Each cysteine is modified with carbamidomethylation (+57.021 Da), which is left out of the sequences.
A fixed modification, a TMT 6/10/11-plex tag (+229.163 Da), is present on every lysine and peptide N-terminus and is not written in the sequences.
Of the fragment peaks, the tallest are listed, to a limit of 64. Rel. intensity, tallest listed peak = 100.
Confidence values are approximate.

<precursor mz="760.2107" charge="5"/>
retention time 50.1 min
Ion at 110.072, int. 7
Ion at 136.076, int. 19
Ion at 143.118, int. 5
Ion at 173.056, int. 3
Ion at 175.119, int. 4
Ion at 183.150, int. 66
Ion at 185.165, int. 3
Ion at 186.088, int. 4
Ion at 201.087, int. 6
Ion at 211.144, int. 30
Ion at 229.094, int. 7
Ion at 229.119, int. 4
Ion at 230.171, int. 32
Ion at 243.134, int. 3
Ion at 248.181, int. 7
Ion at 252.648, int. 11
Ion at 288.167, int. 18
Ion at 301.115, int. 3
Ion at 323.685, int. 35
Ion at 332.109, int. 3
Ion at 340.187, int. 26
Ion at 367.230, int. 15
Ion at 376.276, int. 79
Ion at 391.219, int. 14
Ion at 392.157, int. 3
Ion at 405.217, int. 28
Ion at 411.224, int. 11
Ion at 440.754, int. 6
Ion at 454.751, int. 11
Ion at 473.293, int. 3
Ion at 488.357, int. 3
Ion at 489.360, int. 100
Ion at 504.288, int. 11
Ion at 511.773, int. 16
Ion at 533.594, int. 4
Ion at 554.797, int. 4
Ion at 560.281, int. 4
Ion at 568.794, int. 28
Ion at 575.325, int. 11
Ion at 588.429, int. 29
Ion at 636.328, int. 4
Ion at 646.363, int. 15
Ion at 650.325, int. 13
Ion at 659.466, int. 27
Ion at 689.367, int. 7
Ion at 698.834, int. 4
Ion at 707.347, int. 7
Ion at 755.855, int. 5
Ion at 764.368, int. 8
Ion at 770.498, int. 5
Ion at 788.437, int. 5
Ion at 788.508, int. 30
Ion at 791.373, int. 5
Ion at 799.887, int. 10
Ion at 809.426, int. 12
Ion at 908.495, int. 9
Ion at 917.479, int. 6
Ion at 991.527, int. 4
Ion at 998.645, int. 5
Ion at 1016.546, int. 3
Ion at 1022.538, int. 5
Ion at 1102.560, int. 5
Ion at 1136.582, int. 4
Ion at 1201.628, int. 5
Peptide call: HHAAYVNNYNNAVKDTDLDGQPIEAVIK
Match confidence: 99%
Mods: only the fixed ones
Error: +0.5 ppm
Cleavages seen: 18 of 27
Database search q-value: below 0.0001
Protein match: Superoxide dismutase [Fe] (sodB, P18655)
Position in protein: 31-58
Species: Synechococcus elongatus
Neutral mass: 3796.017 Da
Identified fragments: imm H = 110.07, imm Y = 136.08, DG internal = 173.06, PI-CO internal = 183.15, NA internal = 186.09, EA internal = 201.09, PI internal = 211.14, NN internal = 229.09, DL internal = 229.12, cleaved tag = 230.17, IE internal = 243.13, b2++ = 252.65, b3++ = 288.17, DGQ internal = 301.12, b4++ = 323.69, DTD internal = 332.11, PIE internal = 340.19, b1 = 367.23, y1 = 376.28, NNY internal = 392.16, b5++ = 405.22, PIEA internal = 411.22, b6++ = 454.75, KD internal = 473.29, y2 = 489.36, b2 = 504.29, b7++ = 511.77, b12+++ = 533.59, b8-NH3++ = 560.28, b8++ = 568.79, b3 = 575.33, y3 = 588.43, b4 = 646.36, b9++ = 650.33, y4 = 659.47, KDTD internal = 689.37, b10-NH3++ = 698.83, b10++ = 707.35, b11-NH3++ = 755.86, b11++ = 764.37, y5-H2O = 770.50, y5 = 788.51, b12-NH3++ = 791.37, b12++ = 799.89, b5 = 809.43, b6 = 908.50, y7 = 998.65, b7 = 1022.54, b8 = 1136.58

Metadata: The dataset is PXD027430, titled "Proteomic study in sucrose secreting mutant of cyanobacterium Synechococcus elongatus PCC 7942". The sample is from Synechococcus elongatus PCC 7942 = FACHB-805. Proteolytic enzyme: trypsin. Instrument = Q Exactive HF.